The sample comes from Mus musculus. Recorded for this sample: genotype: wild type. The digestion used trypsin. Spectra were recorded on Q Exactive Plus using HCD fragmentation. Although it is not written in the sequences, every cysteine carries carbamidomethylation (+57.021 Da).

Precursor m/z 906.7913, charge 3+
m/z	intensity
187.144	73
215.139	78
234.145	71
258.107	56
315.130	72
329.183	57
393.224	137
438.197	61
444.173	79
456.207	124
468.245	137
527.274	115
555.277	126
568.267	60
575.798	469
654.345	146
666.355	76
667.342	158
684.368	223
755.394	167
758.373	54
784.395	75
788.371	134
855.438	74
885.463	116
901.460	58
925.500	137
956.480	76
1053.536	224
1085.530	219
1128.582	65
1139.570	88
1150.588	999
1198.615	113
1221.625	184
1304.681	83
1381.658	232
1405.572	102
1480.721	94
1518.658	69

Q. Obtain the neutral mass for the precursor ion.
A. That works out to 2717.352 Da: (m/z − 1.00728) × 3.

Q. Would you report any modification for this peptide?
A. Modifications to report: none.

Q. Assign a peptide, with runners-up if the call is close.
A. TLNAANVPAGTEVVCAPPTAYIDFAR
Certainty: high

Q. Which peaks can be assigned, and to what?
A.
ion	m/z
a(2)	187.144
b(2)	215.139
b(3)	329.183
y(3)	393.224
internal-PAGTE	456.207
y(9) 2+	527.274
internal-PAGTEV	555.277
b(6)-NH3	568.267
y(10) 2+	575.798
b(7)-H2O	666.355
b(7)-NH3	667.342
b(7)	684.368
y(6)	784.395
y(7)	855.438
y(8)	956.480
y(9)	1053.536
b(12)	1139.570
y(10)	1150.588
y(11)	1221.625
y(12)	1381.658
y(13)	1480.721

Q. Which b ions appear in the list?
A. b2, b3, b7 and b12.

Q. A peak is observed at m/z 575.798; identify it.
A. The peak at m/z 575.798 is the ion y(10) 2+, which here means the last 10 residues (PPTAYIDFAR), charge 2+.